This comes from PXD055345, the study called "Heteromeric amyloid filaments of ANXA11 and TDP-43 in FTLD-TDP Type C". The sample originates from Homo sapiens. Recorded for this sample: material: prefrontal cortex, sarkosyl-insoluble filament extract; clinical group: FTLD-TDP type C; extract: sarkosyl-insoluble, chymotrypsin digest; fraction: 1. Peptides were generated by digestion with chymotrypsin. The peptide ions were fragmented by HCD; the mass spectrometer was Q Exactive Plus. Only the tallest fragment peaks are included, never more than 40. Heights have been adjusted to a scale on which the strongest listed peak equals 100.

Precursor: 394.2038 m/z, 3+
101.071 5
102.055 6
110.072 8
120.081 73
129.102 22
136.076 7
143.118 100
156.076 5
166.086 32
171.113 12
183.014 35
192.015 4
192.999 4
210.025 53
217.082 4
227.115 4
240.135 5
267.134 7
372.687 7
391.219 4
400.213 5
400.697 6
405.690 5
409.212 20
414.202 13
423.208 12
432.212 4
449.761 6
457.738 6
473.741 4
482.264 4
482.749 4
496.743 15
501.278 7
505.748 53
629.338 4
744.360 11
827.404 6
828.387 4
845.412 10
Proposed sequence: GISREKQDTF
How sure: strong
Close rivals: -
Chemical formula: C50H81N15O18; Intensity explained: 55%; Backbone bonds with an ion: 3 of 9; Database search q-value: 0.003; From protein: 3-ketoacyl-CoA thiolase, peroxisomal (ACAA1, P09110); Precursor neutral mass: 1179.590 Da; Stretches of unproven order: G1-I2, S3-D8
Fragment ions:
a2: 143.118
imm F: 120.081
y8++: 505.748
y1: 166.086
y8-H2O++: 496.743
b2: 171.113
internal-SREK: 501.278
y2: 267.134
imm E: 102.055
b8++: 457.738
b3-H2O: 240.135
imm Q: 101.071
b7-H2O++: 391.219
internal-DT: 217.082